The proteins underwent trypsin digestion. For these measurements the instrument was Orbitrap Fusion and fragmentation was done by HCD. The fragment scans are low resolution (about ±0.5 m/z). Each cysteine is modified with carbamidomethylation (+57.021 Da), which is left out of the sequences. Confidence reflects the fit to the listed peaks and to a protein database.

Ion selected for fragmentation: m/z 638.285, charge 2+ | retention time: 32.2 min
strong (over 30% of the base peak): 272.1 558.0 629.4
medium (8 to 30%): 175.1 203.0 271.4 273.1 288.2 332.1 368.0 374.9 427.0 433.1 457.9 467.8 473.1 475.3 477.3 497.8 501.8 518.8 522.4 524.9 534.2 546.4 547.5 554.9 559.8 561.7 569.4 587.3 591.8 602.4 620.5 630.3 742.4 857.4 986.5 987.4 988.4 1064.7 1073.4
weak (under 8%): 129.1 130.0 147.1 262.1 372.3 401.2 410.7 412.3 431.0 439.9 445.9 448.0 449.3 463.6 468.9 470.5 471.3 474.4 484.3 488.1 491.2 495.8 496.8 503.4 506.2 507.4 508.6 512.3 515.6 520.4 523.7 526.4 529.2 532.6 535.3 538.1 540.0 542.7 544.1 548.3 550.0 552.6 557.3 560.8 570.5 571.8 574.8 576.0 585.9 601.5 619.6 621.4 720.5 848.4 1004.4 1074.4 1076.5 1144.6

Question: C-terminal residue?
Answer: R (arginine).

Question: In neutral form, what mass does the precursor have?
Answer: Using (m/z − 1.00728) × 2, the mass is 1274.555 Da.

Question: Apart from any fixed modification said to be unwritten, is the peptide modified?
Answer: No, none.

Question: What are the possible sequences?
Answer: MASEDIGNADPR - 99%

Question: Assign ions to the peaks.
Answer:
| m/z | ion |
|---|---|
| 272.1 | y2 |
| 742.4 | y7 |
| 857.4 | y8 |
| 986.5 | y9 |
| 1073.4 | y10 |
| 203.0 | b2 |
| 534.2 | b5 |
| 1004.4 | b10 |
| 401.2 | b4-H2O |
| 987.4 | b10-NH3 |
| 262.1 | a3 |
| 506.2 | a5 |
| 175.1 | y1 or a2 |
| 1074.4 | y10 M+1 |

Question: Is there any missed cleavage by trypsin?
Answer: Count: 0.

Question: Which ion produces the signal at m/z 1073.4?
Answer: m/z 1073.4: y10, the last 10 residues (SEDIGNADPR), charge 1+.

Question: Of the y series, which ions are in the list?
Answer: y2, y7, y8, y9 and y10.

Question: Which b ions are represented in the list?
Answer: b2, b5 and b10.